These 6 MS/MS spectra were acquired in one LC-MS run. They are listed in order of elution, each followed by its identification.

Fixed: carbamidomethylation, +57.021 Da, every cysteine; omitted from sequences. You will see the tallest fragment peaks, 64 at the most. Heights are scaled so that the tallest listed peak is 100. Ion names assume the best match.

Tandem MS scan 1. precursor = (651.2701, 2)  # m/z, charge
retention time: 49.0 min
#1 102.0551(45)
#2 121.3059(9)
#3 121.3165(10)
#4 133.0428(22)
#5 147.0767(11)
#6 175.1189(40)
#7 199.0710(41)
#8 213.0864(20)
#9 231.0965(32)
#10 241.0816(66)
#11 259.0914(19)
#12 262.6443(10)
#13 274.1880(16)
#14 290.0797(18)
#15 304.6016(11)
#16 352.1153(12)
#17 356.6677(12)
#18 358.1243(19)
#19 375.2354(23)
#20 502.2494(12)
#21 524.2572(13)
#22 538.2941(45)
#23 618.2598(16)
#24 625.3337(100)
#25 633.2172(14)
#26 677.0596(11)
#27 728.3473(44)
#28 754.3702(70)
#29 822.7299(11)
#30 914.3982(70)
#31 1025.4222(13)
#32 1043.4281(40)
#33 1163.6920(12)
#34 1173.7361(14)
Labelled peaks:
* 175.1189 = y1 +R
* 274.1880 = y2 +V
* 375.2354 = y3 +T
* 538.2941 = y4 +Y
* 625.3337 = y5 +S
* 754.3702 = y6 +E
* 914.3982 = y7 +C
* 1043.4281 = y8 +E
* 259.0914 = b2 +EE
* 1025.4222 = y8-H2O
* 241.0816 = b2-H2O
* 102.0551 = a1
* 231.0965 = a2
* 290.0797 = internal EC
* 133.0428 = imm(C(cam))
Candidate: EEECESYTVR (confident)

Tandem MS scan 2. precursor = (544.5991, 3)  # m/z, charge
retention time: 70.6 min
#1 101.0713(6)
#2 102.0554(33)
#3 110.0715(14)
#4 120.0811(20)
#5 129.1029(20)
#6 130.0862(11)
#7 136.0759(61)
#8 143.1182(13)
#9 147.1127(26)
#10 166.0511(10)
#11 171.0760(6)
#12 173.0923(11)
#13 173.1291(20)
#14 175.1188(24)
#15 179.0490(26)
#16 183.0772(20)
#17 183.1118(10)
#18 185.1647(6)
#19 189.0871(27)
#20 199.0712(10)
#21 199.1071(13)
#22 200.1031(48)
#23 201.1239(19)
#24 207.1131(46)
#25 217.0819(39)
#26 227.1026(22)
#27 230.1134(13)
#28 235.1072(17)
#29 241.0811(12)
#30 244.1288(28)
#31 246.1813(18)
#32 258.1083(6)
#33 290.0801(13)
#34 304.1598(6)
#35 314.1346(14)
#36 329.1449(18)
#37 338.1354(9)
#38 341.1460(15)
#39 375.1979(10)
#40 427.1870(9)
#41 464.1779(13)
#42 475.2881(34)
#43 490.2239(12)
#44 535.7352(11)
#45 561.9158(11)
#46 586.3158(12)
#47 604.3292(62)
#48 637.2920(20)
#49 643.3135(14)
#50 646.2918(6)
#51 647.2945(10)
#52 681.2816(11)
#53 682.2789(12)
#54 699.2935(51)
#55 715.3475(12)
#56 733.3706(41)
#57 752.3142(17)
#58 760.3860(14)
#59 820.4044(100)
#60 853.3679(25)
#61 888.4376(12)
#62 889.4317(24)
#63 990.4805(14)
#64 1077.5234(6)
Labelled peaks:
* 147.1127 = y1 +K
* 246.1813 = y2 +V
* 475.2881 = y4 +TQ
* 604.3292 = y5 +E
* 733.3706 = y6 +E
* 820.4044 = y7 +S
* 200.1031 = b2 +AQ
* 329.1449 = b3 +E
* 699.2935 = b7
* 129.1029 = y1-H2O
* 130.0862 = y1-NH3
* 586.3158 = y5-H2O
* 643.3135 = y12-H2O²⁺
* 183.0772 = b2-NH3
* 681.2816 = b7-H2O
* 314.1346 = internal PES
* 101.0713 = imm(Q)
* 102.0554 = imm(E)
Candidate: AQEPESGLSEETQVK (confident)

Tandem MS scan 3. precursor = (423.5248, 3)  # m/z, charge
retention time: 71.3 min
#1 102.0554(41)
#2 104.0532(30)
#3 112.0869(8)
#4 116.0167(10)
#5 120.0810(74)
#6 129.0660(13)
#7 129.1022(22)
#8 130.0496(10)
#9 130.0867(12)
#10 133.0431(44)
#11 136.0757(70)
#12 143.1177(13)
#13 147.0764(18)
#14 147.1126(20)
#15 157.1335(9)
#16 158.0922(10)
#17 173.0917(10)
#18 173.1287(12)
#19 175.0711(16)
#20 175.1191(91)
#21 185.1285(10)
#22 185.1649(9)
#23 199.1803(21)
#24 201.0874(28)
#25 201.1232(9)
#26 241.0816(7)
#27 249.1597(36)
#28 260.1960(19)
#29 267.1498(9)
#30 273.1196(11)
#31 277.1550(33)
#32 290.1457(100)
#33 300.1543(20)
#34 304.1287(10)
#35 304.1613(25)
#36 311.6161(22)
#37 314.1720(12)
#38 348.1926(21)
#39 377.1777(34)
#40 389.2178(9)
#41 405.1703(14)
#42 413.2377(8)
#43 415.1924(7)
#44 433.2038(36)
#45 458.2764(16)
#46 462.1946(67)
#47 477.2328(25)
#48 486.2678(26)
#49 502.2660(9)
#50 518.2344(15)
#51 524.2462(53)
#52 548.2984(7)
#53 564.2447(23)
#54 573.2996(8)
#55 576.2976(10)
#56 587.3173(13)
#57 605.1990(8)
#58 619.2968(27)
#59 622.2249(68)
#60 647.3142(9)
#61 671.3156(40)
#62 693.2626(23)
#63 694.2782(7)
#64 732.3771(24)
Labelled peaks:
* 175.1191 = y1 +R
* 290.1457 = y2 +D
* 405.1703 = y3 +D
* 462.1946 = y4 +G
* 622.2249 = y5 +C
* 311.6161 = y5²⁺
* 693.2626 = y6 +A
* 277.1550 = b2 +YL
* 348.1926 = b3 +A
* 477.2328 = b4 +E
* 576.2976 = b5 +V
* 158.0922 = y1-NH3
* 273.1196 = y2-NH3
* 605.1990 = y5-NH3
* 249.1597 = a2
* 157.1335 = internal LA-CO
* 173.0917 = internal AE-CO
* 185.1285 = internal LA
* 201.0874 = internal AE
* 300.1543 = internal AEV
* 314.1720 = internal LAE
* 413.2377 = internal LAEV
* 102.0554 = imm(E)
* 112.0869 = imm(R-NH3)
* 133.0431 = imm(C(cam))
* 136.0757 = imm(Y)
Candidate: YLAEVACGDDR (confident)

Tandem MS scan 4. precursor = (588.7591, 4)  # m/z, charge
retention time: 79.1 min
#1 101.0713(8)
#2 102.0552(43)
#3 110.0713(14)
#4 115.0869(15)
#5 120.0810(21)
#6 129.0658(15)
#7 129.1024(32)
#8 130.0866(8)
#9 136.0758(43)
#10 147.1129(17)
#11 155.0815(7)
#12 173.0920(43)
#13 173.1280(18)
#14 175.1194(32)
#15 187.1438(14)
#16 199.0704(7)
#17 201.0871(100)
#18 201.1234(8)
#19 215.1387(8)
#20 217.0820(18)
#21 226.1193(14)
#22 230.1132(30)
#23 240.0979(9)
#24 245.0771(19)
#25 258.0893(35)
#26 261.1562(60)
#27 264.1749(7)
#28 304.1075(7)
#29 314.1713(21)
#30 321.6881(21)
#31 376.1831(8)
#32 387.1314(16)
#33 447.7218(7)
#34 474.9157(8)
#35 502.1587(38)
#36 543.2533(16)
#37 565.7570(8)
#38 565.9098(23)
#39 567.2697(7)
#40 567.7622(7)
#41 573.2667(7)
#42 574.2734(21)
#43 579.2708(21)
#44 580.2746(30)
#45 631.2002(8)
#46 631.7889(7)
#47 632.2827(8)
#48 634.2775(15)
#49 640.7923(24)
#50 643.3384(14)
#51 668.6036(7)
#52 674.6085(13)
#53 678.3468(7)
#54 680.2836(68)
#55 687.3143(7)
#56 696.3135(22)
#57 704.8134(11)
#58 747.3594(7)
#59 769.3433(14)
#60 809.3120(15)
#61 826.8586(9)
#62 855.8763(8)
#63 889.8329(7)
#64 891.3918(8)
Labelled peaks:
* 147.1129 = y1 +K
* 261.1562 = y2 +N
* 376.1831 = y3 +D
* 643.3384 = y6 +GPL
* 447.7218 = y8²⁺ +HN
* 640.7923 = y11²⁺ +EQE
* 704.8134 = y12²⁺ +Q
* 769.3433 = y13²⁺ +E
* 826.8586 = y14²⁺ +D
* 891.3918 = y15²⁺ +E
* 680.2836 = y17³⁺ +PC
* 201.0871 = b2 +AE
* 314.1713 = b3 +I
* 129.1024 = y1-H2O
* 130.0866 = y1-NH3
* 567.2697 = y10-H2O²⁺
* 567.7622 = y10-NH3²⁺
* 631.7889 = y11-H2O²⁺
* 632.2827 = y11-NH3²⁺
* 696.3135 = y12-NH3²⁺
* 173.0920 = a2
* 155.0815 = internal GP
* 217.0820 = internal ED-CO
* 245.0771 = internal ED
* 258.0893 = internal PC
* 387.1314 = internal PCE
* 502.1587 = internal PCED
* 631.2002 = internal PCEDE
* 101.0713 = imm(Q)
* 102.0552 = imm(E)
* 110.0713 = imm(H)
Candidate: AEIPCEDEQEQEHNGPLDNK (confident)

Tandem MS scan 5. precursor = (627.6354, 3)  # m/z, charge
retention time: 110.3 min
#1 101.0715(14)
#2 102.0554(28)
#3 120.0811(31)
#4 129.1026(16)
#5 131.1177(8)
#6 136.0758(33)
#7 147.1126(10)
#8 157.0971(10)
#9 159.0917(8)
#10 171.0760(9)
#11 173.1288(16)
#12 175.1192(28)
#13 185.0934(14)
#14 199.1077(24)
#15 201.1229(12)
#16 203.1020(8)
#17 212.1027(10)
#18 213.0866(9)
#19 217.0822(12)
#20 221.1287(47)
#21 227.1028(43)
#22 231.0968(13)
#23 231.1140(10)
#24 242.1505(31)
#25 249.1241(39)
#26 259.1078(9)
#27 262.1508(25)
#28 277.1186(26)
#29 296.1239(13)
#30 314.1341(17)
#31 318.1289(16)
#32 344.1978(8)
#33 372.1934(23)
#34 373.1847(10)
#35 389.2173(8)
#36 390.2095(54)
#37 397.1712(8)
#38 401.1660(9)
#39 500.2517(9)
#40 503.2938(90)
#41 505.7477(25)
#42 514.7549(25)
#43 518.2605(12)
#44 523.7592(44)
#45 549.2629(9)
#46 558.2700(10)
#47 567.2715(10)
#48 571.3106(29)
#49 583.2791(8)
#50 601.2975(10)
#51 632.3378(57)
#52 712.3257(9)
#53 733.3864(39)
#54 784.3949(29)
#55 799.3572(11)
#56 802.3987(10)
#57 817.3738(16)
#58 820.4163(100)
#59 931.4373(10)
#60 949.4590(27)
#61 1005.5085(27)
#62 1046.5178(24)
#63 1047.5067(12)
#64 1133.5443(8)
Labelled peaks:
* 175.1192 = y1 +R
* 262.1508 = y2 +S
* 503.2938 = y4 +LQ
* 632.3378 = y5 +E
* 733.3864 = y6 +T
* 820.4163 = y7 +S
* 949.4590 = y8 +E
* 1046.5178 = y9 +P
* 523.7592 = y9²⁺
* 1133.5443 = y10 +S
* 567.2715 = y10²⁺
* 277.1186 = b2 +EF
* 518.2605 = b4 +LQ
* 373.1847 = y3-NH3
* 802.3987 = y7-H2O
* 514.7549 = y9-H2O²⁺
* 558.2700 = y10-H2O²⁺
* 259.1078 = b2-H2O
* 372.1934 = b3-H2O
* 500.2517 = b4-H2O
* 601.2975 = b5-H2O
* 817.3738 = b7-H2O
* 102.0554 = a1
* 249.1241 = a2
* 157.0971 = internal SP-CO
* 185.0934 = internal SP
* 199.1077 = internal PE-CO
* 203.1020 = internal TE-CO
* 213.0866 = internal TE-H2O
* 217.0822 = internal ES
* 227.1028 = internal PE
* 231.0968 = internal TE
* 242.1505 = internal LQ
* 296.1239 = internal ESP-H2O
* 314.1341 = internal ESP
* 318.1289 = internal TES
* 389.2173 = internal FLQ
* 401.1660 = internal SPES
* 101.0715 = imm(Q)
* 120.0811 = imm(F)
Candidate: EFLQTESPESTELQSR (confident)

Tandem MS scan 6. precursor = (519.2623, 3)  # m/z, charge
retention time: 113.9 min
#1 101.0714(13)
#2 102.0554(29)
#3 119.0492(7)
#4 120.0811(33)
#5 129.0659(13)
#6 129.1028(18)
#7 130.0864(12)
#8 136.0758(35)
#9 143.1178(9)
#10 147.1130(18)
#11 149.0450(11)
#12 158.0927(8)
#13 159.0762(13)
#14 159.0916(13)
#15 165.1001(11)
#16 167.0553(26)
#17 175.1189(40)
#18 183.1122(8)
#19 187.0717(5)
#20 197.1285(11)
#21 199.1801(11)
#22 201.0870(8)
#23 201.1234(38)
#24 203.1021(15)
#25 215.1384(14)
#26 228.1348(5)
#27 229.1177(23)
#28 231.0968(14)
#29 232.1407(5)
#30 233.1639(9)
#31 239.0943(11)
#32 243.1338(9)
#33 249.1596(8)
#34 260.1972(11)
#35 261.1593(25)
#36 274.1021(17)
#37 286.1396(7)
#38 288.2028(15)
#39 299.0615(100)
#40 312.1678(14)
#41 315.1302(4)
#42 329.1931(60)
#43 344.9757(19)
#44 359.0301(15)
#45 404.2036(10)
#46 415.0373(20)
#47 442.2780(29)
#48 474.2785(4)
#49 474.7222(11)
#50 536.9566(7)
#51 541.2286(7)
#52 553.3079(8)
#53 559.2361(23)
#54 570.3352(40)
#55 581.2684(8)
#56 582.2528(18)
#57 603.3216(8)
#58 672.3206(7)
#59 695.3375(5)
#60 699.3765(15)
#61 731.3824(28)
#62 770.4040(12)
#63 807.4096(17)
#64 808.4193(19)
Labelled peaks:
* 175.1189 = y1 +R
* 232.1407 = y2 +G
* 329.1931 = y3 +P
* 165.1001 = y3²⁺
* 442.2780 = y4 +L
* 570.3352 = y5 +Q
* 699.3765 = y6 +E
* 159.0762 = b2 +TG
* 274.1021 = b3 +D
* 559.2361 = b6 +LGD
* 672.3206 = b7 +I
* 158.0927 = y1-NH3
* 312.1678 = y3-NH3
* 553.3079 = y5-NH3
* 541.2286 = b6-H2O
* 286.1396 = internal GDL
* 315.1302 = internal NAE
* 101.0714 = imm(Q)
* 102.0554 = imm(E)
Candidate: TGDLGDINAEQLPGR (confident)

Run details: The sample under study is from Homo sapiens. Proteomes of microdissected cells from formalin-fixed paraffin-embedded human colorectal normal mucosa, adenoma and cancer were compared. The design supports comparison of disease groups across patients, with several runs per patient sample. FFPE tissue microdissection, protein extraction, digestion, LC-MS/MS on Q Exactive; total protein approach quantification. Sample conditions: material: colorectal tissue, microdissected cells (FFPE); clinical group: cancer. The digest was prepared with trypsin. Fragmentation was carried out by HCD.